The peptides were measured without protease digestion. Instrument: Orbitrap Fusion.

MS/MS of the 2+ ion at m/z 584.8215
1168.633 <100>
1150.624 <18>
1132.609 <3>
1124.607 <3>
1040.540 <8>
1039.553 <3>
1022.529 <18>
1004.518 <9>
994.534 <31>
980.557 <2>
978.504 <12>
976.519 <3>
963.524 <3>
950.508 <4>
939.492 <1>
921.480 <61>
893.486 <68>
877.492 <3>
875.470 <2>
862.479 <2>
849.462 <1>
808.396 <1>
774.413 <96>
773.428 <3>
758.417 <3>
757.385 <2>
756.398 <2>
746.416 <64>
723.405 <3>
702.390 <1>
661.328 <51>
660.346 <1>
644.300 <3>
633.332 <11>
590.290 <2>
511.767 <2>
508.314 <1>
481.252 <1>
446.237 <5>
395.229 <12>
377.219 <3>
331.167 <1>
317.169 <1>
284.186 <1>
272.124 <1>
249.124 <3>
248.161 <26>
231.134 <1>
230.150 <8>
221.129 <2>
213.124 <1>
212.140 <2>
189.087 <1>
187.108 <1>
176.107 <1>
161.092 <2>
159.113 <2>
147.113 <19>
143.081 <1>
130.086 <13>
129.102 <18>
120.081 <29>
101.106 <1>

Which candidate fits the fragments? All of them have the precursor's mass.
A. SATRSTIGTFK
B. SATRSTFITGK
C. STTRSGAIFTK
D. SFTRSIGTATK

C (STTRSGAIFTK). The b and y ion matches total 6 for A, 3 for B, 15 for C and 5 for D.

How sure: 99%
Marked peaks:
147.11	y1
248.16	y2
395.23	y3
508.31	y4
723.41	y7
980.56	y9
189.09	b2
446.24	b4
590.29	b6
661.33	b7
331.17	b7^2
774.41	b8
921.48	b9
1022.53	b10
511.77	b10^2
129.10	y1-18
130.09	y1-17
230.15	y2-18
231.13	y2-17
377.22	y3-18
862.48	y8-17
963.52	y9-17
272.12	b3-18
644.30	b7-17
756.40	b8-18
757.39	b8-17
1004.52	b10-18
161.09	a2
633.33	a7
746.42	a8
893.49	a9
994.53	a10
1168.63	precursor
221.13	internal FT-28
249.12	internal FT
101.11	immonium K
120.08	immonium F